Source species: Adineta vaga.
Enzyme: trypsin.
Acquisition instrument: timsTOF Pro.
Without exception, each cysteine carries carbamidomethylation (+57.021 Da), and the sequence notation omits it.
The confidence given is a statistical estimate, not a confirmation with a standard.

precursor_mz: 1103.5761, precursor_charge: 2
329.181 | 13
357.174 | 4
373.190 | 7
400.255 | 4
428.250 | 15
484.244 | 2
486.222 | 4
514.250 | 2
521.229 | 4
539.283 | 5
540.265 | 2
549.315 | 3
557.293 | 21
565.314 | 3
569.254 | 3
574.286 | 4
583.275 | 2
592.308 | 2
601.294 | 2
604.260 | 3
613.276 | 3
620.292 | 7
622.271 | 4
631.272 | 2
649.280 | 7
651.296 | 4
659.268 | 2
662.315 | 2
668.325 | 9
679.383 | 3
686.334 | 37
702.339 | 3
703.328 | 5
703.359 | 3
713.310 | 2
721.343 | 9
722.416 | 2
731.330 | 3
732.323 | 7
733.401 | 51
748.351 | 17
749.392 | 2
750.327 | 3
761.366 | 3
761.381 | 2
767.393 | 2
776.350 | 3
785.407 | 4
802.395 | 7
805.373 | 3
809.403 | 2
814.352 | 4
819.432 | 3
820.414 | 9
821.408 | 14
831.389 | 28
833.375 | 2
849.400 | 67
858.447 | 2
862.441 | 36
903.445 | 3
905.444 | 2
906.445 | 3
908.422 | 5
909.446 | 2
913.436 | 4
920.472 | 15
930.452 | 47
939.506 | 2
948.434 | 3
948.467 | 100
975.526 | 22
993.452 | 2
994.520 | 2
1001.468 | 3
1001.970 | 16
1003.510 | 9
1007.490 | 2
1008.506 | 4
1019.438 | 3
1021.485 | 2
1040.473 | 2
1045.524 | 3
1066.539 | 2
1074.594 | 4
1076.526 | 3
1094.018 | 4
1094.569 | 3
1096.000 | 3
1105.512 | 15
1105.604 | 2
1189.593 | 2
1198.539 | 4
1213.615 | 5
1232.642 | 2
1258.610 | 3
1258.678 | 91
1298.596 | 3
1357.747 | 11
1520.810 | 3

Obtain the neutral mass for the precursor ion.
Taking the proton mass 1.00728 off the m/z and then multiplying by 2 gives 2205.138 Da.

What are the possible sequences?
TVQVEEYVPSVIEPSFGIGR, 0.99

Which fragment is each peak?
b3: 329.181
internal QVE: 357.174
a4: 400.255
b4: 428.250
internal QVEE: 486.222
b5-H2O: 539.283
b5-NH3: 540.265
y5: 549.315
b5: 557.293
b6-H2O: 668.325
y13^2: 679.383
b6: 686.334
y7: 733.401
a7: 821.408
b7-H2O: 831.389
b7: 849.400
y8: 862.441
a8: 920.472
b8-H2O: 930.452
b8: 948.467
y9: 975.526
y18^2: 1003.510
b9: 1045.524
y10: 1074.594
precursor-H2O^2: 1094.569
b11-H2O: 1213.615
y12: 1258.678
y13: 1357.747
y14: 1520.810
Looks chimeric with: EAAEISMGTEISEEDITNIR [z=2] - b5 514.250, b7 732.323, b10 1019.438, y9 1076.526